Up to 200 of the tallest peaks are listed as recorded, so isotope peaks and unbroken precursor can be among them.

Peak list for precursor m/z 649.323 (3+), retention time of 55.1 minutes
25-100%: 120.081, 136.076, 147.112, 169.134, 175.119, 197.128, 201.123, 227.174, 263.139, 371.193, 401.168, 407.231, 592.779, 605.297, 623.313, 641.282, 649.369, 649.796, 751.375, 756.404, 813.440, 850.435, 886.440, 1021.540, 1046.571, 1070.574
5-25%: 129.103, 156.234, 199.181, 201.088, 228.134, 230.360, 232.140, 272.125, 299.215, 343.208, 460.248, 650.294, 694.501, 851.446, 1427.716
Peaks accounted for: 136.08 = imm(Y) | 175.12 = y1 | 201.09 = b2 | 272.13 = b3 | 401.17 = b4 | 460.25 = y4 | 605.30 = y5-H2O | 623.31 = y5 | 751.38 = y6 | 850.44 = y7 | 1046.57 = y9
First choice: EAAEAEAEVPVVQYVGER, probability 99%
Modified residues: none
Elemental formula: C84H132N22O31
Intensity explained: 28%
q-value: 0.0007
Protein: RCC1-like G exchanging factor-like protein (RCC1L, Q96I51)
Protein positions: 37-54
Neutral mass: 1944.947 Da
Order not shown by the fragments: E1-A2, A5-V9, P10-V11, V15-E17

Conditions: The sample was prepared from Homo sapiens. Proteolytic enzyme: trypsin. Fragment spectra were generated by HCD and measured on LTQ Orbitrap.